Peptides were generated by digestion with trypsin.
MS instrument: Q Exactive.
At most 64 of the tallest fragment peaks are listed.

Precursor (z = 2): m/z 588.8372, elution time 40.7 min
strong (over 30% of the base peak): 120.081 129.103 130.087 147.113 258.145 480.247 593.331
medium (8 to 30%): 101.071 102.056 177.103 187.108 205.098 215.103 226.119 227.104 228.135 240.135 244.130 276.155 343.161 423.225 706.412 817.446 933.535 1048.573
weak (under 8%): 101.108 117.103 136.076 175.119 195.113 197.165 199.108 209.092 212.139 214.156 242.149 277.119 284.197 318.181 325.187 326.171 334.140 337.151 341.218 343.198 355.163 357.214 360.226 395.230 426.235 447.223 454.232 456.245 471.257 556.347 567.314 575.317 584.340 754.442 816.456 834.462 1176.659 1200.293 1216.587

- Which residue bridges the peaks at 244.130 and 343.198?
  Gap of 99.068 observed, consistent with residue mass 99.068 for valine (V).

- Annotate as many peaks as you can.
  y1 +K (147.113), y2 +E (276.155), y3 +F (423.225), y4 +G (480.247), y5 +L (593.331), y6 +I (706.412), y7 +Q (834.462), y8 +V (933.535), y9 +D (1048.573), b2 +KD (244.130), b3 +V (343.198), b4 +Q (471.257), b5 +I (584.340), b7 +LG (754.442), y1-H2O (129.103), y1-NH3 (130.087), y2-H2O (258.145), y5-H2O (575.317), y7-H2O (816.456), y7-NH3 (817.446), b2-H2O (226.119), b2-NH3 (227.104), b3-H2O (325.187), b3-NH3 (326.171), b4-NH3 (454.232), b5-NH3 (567.314), a1 (101.108), a5 (556.347), precursor (1176.659), internal GF-CO (177.103), internal DV-CO (187.108), internal GF (205.098), internal QI-CO (214.156), internal DV (215.103), internal VQ (228.135), internal QI (242.149), internal FE (277.119), internal ILG (284.197), internal LGF (318.181), internal GFE (334.140), internal VQI (341.218), internal DVQ (343.161), internal LGFE (447.223), internal DVQI (456.245), imm. Q (101.071), imm. E (102.056), imm. F (120.081)

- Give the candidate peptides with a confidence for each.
    KDVQILGFEK: secure

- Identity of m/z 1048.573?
  That peak, m/z 1048.573, is y9: the last 9 residues (DVQILGFEK), charge 1+.

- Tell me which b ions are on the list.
  b2, b3, b4, b5 and b7.